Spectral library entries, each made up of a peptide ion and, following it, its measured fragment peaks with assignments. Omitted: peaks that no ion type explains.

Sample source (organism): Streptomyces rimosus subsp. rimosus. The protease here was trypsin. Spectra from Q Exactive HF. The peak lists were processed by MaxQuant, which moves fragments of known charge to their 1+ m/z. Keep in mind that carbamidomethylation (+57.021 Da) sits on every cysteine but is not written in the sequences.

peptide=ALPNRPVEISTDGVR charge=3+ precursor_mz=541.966
157.13 ... 273 "a2"
175.12 ... 186 "y1"
185.13 ... 78 "b2"
331.21 ... 224 "y3"
368.20 ... 59 "PNR internal"
446.24 ... 58 "y4"
547.29 ... 77 "y5"
564.33 ... 43 "PNRPV internal"
634.32 ... 147 "y6"
693.37 ... 260 "PNRPVE internal"
747.40 ... 60 "y7"
1072.57 ... 93 "y10"
1342.71 ... 92 "y12"
1422.74 ... 55 "y13-NH3"
1439.76 ... 999 "y13"
Assignment confidence: 0.99